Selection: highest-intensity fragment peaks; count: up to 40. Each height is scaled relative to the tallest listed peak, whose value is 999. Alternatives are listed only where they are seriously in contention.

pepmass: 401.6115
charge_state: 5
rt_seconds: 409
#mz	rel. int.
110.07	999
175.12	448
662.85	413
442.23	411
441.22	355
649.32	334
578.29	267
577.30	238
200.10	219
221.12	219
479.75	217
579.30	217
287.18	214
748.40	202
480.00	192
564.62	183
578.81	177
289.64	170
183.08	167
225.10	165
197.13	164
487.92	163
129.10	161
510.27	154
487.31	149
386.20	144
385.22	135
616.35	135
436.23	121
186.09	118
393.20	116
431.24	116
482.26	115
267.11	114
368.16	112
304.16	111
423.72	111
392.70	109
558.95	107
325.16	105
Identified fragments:
  175.12 y1
  304.16 y2
  441.22 y3
  221.12 y3 2+
  578.29 y4
  289.64 y4 2+
  649.32 y5
  325.16 y5 2+
  748.40 y6
  431.24 y7 2+
  510.27 y9 2+
  578.81 y10 2+
  386.20 y10 3+
  662.85 y12 2+
  442.23 y12 3+
  487.92 y13 3+
  564.62 y15 3+
  200.10 b2
  183.08 b2-NH3
  225.10 internal-HS
  267.11 internal-EH
  368.16 internal-TEH
  110.07 immonium H
Suggested sequence: AQLTEHPAHSALVAHHER
Match confidence: almost certain
Theoretical neutral mass: 2003.0086 Da; Share of listed intensity explained: 69%; Measured neutral mass: 2003.021 Da; Residues whose order the peaks leave open: A1-Q2, T4-E5, P7-A8, S10-A11

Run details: Conditions of this sample: material: cells; genotype: wild type; treatment: electron donor: ethanol; dose: 20 mM; medium: sulfate basal medium with cobalt and vitamin B12; time: mid-exponential phase. Protein cleavage by trypsin. The instrument was Orbitrap Exploris 480, and the fragmentation method was HCD.